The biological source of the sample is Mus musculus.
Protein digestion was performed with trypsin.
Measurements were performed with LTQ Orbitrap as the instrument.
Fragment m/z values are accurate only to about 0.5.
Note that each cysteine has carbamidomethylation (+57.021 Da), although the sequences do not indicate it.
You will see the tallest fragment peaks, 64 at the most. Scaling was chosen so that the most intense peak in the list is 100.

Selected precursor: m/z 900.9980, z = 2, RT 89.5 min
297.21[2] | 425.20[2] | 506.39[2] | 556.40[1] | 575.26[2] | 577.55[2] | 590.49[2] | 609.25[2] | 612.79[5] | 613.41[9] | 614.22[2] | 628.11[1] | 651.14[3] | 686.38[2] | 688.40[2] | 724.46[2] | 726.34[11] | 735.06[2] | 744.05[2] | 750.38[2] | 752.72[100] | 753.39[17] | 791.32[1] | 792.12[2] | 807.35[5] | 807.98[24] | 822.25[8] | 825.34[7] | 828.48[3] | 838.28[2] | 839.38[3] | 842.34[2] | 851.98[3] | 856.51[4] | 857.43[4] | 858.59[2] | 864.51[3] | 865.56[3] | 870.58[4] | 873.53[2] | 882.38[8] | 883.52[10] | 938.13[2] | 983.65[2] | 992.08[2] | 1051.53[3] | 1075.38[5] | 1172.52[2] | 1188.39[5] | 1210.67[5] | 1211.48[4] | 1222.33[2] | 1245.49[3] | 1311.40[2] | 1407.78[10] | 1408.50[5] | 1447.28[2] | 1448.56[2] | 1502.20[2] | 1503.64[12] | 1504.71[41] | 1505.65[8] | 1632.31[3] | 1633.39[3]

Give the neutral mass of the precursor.
Computed: 1799.981 Da. Method: (m/z − 1.00728) × 2.

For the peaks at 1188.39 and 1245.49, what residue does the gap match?
Difference 57.10, in line with glycine (G) (residue mass 57.02).

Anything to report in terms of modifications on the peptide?
Yes, it bears a heavy SILAC label on K18.

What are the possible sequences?
APQPPVCLLVLGMAGSGK[Label:13C(6)] (confident, 99%)

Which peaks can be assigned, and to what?
| m/z | ion |
|---|---|
| 425.20 | y5 |
| 613.41 | y7 |
| 726.34 | y8 |
| 825.34 | y9 |
| 1051.53 | y11 |
| 1407.78 | y14 |
| 1504.71 | y15 |
| 752.72 | y15^2 |
| 865.56 | y17^2 |
| 750.38 | b7 |
| 1075.38 | b10 |
| 1188.39 | b11 |
| 1245.49 | b12 |
| 807.35 | y9-18 |
| 807.98 | y16-18^2 |
| 614.22 | y7 13C |
| 1505.65 | y15 13C |

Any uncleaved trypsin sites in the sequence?
No missed sites.

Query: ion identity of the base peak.
The signal at m/z 752.72 corresponds to y15^2, namely the last 15 residues (PPVCLLVLGMAGSGK), charge 2+.

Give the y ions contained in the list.
y5, y7, y8, y9, y11, y14, y15 and y17.